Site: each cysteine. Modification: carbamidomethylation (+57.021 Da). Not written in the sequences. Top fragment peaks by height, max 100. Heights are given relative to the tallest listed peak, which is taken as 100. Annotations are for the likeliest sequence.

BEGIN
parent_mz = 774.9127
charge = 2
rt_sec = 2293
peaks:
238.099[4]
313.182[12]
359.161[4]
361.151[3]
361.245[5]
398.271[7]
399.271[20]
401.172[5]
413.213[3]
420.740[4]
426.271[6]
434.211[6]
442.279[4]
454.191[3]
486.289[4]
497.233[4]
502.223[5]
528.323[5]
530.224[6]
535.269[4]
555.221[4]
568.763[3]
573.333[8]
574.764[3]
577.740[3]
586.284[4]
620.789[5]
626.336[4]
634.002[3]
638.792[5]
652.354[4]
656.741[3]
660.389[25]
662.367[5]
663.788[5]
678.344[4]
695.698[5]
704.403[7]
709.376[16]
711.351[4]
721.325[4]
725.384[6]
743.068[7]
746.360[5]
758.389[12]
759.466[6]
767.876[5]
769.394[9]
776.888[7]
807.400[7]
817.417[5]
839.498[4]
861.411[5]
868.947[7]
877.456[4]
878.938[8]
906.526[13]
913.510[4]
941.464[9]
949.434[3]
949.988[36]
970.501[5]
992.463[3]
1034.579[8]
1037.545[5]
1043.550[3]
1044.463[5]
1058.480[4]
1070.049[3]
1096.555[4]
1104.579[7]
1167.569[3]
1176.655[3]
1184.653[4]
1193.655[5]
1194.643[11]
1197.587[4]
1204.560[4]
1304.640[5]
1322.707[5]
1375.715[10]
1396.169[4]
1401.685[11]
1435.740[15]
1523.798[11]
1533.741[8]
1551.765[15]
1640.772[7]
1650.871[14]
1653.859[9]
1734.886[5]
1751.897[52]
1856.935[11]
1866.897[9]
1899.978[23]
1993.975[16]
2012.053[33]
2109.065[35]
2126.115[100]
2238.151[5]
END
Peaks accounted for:
y3+: 361.245
y6+: 660.389
y7+: 759.466
y8+: 906.526
y11+: 1193.655
y13+: 1435.740
b4+: 413.213
y12-H2O++: 652.354
y13-H2O++: 709.376
b5-NH3+: 497.233
Possible peptides: {"INQGTEFVAEVTIK": "strong, 90%"}
Elemental formula: C69H113N17O23
Theoretical neutral mass: 1547.8195 Da
Matched intensity: 11%
Precursor neutral mass: 1547.811 Da

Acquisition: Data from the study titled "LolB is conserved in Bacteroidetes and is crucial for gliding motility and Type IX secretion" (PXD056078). Material from Flavobacterium johnsoniae was analysed. The protease used was trypsin. Spectra from timsTOF Pro.